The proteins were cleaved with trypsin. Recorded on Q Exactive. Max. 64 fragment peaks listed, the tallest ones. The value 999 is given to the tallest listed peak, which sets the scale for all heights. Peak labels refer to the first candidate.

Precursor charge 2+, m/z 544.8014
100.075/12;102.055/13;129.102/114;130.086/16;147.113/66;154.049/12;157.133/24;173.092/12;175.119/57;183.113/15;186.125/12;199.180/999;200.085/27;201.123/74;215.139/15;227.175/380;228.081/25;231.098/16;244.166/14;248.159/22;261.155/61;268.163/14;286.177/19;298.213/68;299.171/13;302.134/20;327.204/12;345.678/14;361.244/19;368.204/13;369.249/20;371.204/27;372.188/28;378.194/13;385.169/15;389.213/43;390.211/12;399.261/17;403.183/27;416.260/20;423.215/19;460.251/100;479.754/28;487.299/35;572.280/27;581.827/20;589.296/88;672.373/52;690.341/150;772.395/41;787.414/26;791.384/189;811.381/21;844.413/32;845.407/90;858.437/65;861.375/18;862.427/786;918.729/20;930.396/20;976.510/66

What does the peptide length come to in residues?
Residues: 10.

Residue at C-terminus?
K, lysine.

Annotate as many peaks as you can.
147.113 y1 +K; 261.155 y2 +N; 389.213 y3 +Q; 460.251 y4 +A; 589.296 y5 +E; 690.341 y6 +T; 345.678 y6++; 791.384 y7 +T; 862.427 y8 +A; 227.175 b2 +LI; 298.213 b3 +A; 399.261 b4 +T; 129.102 y1-H2O; 130.086 y1-NH3; 371.204 y3-H2O; 372.188 y3-NH3; 844.413 y8-H2O; 845.407 y8-NH3; 199.180 a2; 173.092 internal AT; 231.098 internal TE; 268.163 internal IAT-H2O; 286.177 internal IAT; 302.134 internal TEA; 403.183 internal ATTE; 102.055 immonium E

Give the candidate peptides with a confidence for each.
LIATTEAQNK
Conf.: 0.99

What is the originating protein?
Coiled-coil domain-containing protein 39 (CG17387-RA, B3DMK5), residues 512 to 521 (not unique: other genes encoding it, 1).